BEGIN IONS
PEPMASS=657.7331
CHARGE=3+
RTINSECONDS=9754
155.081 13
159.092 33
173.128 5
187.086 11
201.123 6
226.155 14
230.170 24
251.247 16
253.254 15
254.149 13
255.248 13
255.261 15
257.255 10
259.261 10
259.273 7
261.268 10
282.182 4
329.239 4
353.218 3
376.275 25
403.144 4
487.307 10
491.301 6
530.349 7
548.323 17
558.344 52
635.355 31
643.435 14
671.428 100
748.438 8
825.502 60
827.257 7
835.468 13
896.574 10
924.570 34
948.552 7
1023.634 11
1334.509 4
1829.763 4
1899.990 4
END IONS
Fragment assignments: y1 = 376.275, y2 = 491.301, y3 = 548.323, y4 = 635.355, y5 = 748.438, y6 = 835.468, y7 = 948.552, b1 = 329.239, b3 = 487.307, b4 = 558.344, b5 = 671.428, b7 = 825.502, b8 = 924.570, b9 = 1023.634, a4 = 530.349, a5 = 643.435, a8 = 896.574, int PG = 155.081, int LS-CO = 173.128, int LS = 201.123, int PGV = 254.149, int ALP = 282.182, int PGVV = 353.218, intact tag = 230.170
Rank 1: [TMT6plex]-VGTALPGVVLSLSGDK[TMT6plex] - 0.99
Modified residues: a TMT 6/10/11-plex tag on the N-terminus and a TMT 6/10/11-plex tag on K16
Calculated mass: 1970.1818 Da
Bond coverage: 13 of 15

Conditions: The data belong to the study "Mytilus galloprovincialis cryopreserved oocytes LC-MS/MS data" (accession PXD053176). The sample originates from Mytilus galloprovincialis. Conditions of this sample: material: oocytes; multiplexed conditions: seawater control, DMSO 1.5 M, ethylene glycol 1.5 M, each cryoprotectant with flash freezing or monitored slow freezing; fraction: 7. Proteins were cut into peptides with trypsin. The experiment used LTQ Orbitrap Elite as its mass spectrometer.